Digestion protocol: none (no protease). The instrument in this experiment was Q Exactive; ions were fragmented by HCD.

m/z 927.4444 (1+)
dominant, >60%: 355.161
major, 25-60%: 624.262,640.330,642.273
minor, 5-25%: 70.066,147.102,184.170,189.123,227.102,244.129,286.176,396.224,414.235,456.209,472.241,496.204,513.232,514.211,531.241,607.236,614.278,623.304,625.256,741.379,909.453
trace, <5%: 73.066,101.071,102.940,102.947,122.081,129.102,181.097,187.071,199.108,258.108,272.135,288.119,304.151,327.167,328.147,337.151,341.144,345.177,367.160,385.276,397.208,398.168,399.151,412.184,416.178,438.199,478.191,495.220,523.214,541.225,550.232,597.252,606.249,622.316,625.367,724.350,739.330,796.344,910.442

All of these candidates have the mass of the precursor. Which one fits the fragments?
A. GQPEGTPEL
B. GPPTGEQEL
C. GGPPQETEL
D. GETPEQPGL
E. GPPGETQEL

D fits best. b and y ion matches: 2 for A, 1 for B, 1 for C, 11 for D and 2 for E.

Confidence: near certain, 99%
Assignments:
y2 189.123
y3 286.176
y4 414.235
y6 640.330
y7 741.379
b2 187.071
b3 288.119
b5 514.211
b6 642.273
b7 739.330
b8 796.344
y4-18 396.224
y4-17 397.208
y6-18 622.316
y6-17 623.304
y7-17 724.350
b4-18 367.160
b5-18 496.204
b6-18 624.262
a6 614.278
internal-TP-18 181.097
internal-TP 199.108
internal-PE 227.102
internal-EQ 258.108
internal-ETP 328.147
internal-PEQ-18 337.151
internal-PEQ 355.161
internal-EQPG 412.184
internal-TPEQ 456.209
imm. P 70.066
imm. Q 101.071